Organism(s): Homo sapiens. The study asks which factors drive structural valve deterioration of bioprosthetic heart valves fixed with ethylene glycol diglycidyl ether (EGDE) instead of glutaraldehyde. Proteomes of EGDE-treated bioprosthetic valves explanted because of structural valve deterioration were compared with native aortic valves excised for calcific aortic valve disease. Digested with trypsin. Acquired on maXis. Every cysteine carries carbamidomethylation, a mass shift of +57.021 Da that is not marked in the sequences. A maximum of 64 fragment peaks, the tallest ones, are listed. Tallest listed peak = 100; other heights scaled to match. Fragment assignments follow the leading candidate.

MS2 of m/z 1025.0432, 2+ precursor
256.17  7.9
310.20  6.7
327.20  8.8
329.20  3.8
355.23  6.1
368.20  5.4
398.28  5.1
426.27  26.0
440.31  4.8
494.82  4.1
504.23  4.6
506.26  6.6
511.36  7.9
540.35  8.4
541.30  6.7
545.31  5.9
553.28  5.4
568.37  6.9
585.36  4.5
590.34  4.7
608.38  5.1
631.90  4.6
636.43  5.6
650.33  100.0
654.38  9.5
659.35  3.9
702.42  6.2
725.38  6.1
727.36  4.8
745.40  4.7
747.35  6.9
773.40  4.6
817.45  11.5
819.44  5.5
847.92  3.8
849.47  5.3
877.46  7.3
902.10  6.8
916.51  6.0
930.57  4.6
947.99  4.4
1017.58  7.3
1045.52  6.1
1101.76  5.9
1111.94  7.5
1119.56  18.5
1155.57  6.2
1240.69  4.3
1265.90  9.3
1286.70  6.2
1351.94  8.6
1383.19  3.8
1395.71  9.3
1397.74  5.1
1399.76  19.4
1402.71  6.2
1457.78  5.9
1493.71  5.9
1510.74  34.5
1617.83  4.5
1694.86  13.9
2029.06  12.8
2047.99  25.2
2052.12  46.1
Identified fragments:
y_5	650.33
y_12	1510.74
b_5	426.27
b_13	1399.76
y_9	1119.56
y_14	1694.86
b_8	817.45
b_7	654.38
y_11	1395.71
b_3	256.17
y_7	877.46
y_12-NH3^2+	747.35
b_4	355.23
y_12-NH3	1493.71
y_4	553.28
a_5	398.28
int. PWGY	504.23
y_14^2+	847.92
Suggested sequence: AALVAIDYINQNLPWGYK
Confidence: 99%
PTMs: none
Formula: C97H145N23O26
Error: -0.6 ppm
Intensity explained: 47%
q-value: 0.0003
Protein: Alpha-2-HS-glycoprotein (AHSG, P02765)
Protein positions: 40-57
Protein's organism: Homo sapiens
Order not shown by the fragments: A1-L3, N10-Q11, N12-L13, W15-K18